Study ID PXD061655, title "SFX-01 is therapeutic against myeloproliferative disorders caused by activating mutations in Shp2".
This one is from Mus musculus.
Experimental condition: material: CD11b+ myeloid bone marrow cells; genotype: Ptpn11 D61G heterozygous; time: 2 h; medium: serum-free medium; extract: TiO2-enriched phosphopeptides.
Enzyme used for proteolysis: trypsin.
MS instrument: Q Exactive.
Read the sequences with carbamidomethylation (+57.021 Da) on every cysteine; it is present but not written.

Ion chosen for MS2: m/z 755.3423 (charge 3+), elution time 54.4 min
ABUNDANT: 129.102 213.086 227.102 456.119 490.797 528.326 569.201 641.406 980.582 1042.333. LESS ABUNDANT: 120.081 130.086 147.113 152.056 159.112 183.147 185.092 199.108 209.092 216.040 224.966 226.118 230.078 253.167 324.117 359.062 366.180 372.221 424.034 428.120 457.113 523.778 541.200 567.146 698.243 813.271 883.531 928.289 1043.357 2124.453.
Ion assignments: y1-H2O (129.102) | y1-NH3 (130.086) | y1 (147.113) | imm Y(ph) (216.040) | y3 (372.221) | y8++ (490.797) | y4 (528.326) | int. PDY(ph)I (569.201) | y5 (641.406) | int. PDY(ph)IE (698.243) | int. PDY(ph)IED (813.271) | y7 (883.531) | y8 (980.582)
Peptide candidates:
* (ac)-AEPDY(ph)IEDDNPELIRPQK 90%
PTMs: acetylation on the N-terminus and phosphorylation on Y5
Chemical formula: C95H147N24O38P
Precursor mass error: +0.2 ppm
Backbone bonds with an ion: 6 of 17
Protein: Protein FAM107B (Fam107b, Q3TGF2)
Residues: 2-19
Measured neutral mass: 2263.005 Da
Order not shown by the fragments: A1-N10, E12-L13, P16-Q17